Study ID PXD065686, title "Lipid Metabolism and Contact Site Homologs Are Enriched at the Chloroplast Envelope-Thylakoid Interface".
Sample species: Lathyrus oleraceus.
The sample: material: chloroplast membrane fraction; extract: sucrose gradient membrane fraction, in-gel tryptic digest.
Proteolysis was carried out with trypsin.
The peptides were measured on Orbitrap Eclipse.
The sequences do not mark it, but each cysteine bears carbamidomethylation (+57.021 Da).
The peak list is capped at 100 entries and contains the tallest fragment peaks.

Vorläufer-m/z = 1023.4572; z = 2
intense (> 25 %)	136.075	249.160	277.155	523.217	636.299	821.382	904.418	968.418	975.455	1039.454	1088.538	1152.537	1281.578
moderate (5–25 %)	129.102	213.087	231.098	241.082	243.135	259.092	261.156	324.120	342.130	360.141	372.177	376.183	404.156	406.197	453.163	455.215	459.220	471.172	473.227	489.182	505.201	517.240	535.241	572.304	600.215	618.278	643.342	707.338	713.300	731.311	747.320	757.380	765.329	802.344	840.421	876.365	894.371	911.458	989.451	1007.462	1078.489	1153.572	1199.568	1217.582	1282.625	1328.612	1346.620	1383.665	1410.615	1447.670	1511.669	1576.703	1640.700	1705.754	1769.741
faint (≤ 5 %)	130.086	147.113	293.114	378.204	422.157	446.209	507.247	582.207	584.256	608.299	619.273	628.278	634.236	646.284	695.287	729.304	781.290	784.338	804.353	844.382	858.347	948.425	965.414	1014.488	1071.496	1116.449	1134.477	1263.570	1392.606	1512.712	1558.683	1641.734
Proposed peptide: YIEETEELAM[Oxidation]NALM[Oxidation]DNK (confidence 0.99)
Theoretical neutral mass: 2044.8969 Da; Bonds covered: 14 of 16; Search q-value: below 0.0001; Protein match: ATP-dependent zinc metalloprotease FTSH 12 (KIW84_044279, A0A9D4XHG0); Precursor neutral mass: 2044.900 Da
Interpreted peaks:
| m/z | ion |
|---|---|
| 147.113 | y1 |
| 261.156 | y2 |
| 376.183 | y3 |
| 523.217 | y4 |
| 707.338 | y6 |
| 821.382 | y7 |
| 968.418 | y8 |
| 1039.454 | y9 |
| 1152.537 | y10 |
| 1281.578 | y11 |
| 1511.669 | y13 |
| 1640.700 | y14 |
| 1769.741 | y15 |
| 277.155 | b2 |
| 406.197 | b3 |
| 535.241 | b4 |
| 765.329 | b6 |
| 894.371 | b7 |
| 1007.462 | b8 |
| 1078.489 | b9 |
| 1410.615 | b12 |
| 129.102 | y1-H2O |
| 130.086 | y1-NH3 |
| 459.220 | y4-CH4SO |
| 572.304 | y5-CH4SO |
| 619.273 | y5-NH3 |
| 643.342 | y6-CH4SO |
| 757.380 | y7-CH4SO |
| 804.353 | y7-NH3 |
| 904.418 | y8-CH4SO |
| 975.455 | y9-CH4SO |
| 1088.538 | y10-CH4SO |
| 1217.582 | y11-CH4SO |
| 1263.570 | y11-H2O |
| 1346.620 | y12-CH4SO |
| 1447.670 | y13-CH4SO |
| 1705.754 | y15-CH4SO |
| 618.278 | b5-H2O |
| 747.320 | b6-H2O |
| 876.365 | b7-H2O |
| 989.451 | b8-H2O |
| 1392.606 | b12-H2O |
| 249.160 | a2 |
| 378.204 | a3 |
| 507.247 | a4 |
| 213.087 | internal ET-H2O |
| 231.098 | internal ET |
| 241.082 | internal EE-H2O |
| 243.135 | internal IE |
| 259.092 | internal EE |
| 342.130 | internal EET-H2O |
| 360.141 | internal EET |
| 372.177 | internal IEE |
| 404.156 | internal AM[Oxidation]NA |
| 446.209 | internal LAM[Oxidation]N |
| 473.227 | internal IEET |
| 489.182 | internal EETE |
| 136.075 | imm Y |